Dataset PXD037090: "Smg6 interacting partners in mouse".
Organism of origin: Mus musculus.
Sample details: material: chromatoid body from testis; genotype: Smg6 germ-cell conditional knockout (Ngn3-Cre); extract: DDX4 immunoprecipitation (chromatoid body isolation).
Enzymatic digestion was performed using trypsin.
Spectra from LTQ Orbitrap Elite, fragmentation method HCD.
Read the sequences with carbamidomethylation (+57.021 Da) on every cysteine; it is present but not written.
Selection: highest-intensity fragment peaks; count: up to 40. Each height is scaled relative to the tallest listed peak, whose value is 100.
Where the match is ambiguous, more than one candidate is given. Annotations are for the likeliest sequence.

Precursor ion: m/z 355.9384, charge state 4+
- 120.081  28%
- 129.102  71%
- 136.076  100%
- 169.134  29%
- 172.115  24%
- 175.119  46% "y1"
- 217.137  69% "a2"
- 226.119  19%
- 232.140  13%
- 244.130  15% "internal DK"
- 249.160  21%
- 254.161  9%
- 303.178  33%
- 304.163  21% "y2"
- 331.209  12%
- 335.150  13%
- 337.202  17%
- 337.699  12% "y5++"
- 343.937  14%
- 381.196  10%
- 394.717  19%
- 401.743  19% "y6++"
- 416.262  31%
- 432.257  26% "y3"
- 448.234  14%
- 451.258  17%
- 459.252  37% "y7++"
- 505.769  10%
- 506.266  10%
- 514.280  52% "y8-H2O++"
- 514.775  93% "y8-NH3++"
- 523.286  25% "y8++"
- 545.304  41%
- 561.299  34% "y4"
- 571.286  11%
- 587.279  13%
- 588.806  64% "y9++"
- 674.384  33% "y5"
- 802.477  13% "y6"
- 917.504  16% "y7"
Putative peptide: MIMQDKLEKER (prob. 99%)
Mods: none
Molecular formula: C59H105N17O19S2
Calculated monoisotopic mass: 1419.7214 Da
Matched intensity: 50%
Precursor neutral mass: 1419.724 Da